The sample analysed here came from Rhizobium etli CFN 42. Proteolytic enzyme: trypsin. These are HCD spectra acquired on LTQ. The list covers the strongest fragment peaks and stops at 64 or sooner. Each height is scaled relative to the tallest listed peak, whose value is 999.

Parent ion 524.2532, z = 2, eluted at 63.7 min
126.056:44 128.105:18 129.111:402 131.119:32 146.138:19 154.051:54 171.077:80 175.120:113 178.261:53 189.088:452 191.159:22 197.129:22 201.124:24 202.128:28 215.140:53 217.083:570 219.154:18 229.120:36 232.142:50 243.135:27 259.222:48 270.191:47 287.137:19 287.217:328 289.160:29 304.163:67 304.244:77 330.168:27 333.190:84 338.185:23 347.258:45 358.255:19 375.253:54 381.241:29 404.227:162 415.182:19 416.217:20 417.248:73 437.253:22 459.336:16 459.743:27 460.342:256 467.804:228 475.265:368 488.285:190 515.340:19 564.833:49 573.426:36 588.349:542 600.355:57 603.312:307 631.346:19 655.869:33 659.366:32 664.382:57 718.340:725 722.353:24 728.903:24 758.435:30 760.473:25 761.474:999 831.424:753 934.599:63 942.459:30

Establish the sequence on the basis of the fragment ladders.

Precursor m/z 524.2532, charge 2+, neutral mass 1046.492 Da.

y ions read from the C-terminal end; the starting point is water plus a proton (19.018):
y1 175.120: +156.102 = R
y2 304.163: +129.043 = E
y3 417.248: +113.085 = L/I
y4 488.285: +71.037 = A
y5 603.312: +115.027 = D
y6 718.340: +115.028 = D
y7 831.424: +113.084 = L/I
Taking the last y ion from MH+ leaves 216.08 = perhaps D + T, or E + S (order unknown)

Reading the b ions from the N-terminus, with a proton (1.007) as the start:
b2 217.083: +216.076 = perhaps D + T, or E + S (order unknown)
b3 330.168: +113.085 = L/I

So far the sequence reads (216.076 Da)LDDALER, with masses in place of the unread parts. L stands for leucine or isoleucine, which have the same mass.

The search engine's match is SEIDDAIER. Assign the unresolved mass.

SE accounts for the 216.076 gap (calc. 216.075).
Whole peptide: calculated 1046.488 Da, measured 1046.492.

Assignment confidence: firm, 99%
Ions assigned: 175.120 [y1], 189.088 [a2], 201.124 [internal ID-CO], 215.140 [internal EI-CO], 217.083 [b2], 229.120 [internal ID], 243.135 [internal EI], 287.137 [y2-NH3], 304.163 [y2], 330.168 [b3], 415.182 [internal IDDA], 416.217 [y7++], 417.248 [y3], 488.285 [y4], 603.312 [y5], 718.340 [y6], 831.424 [y7], 942.459 [y8-H2O]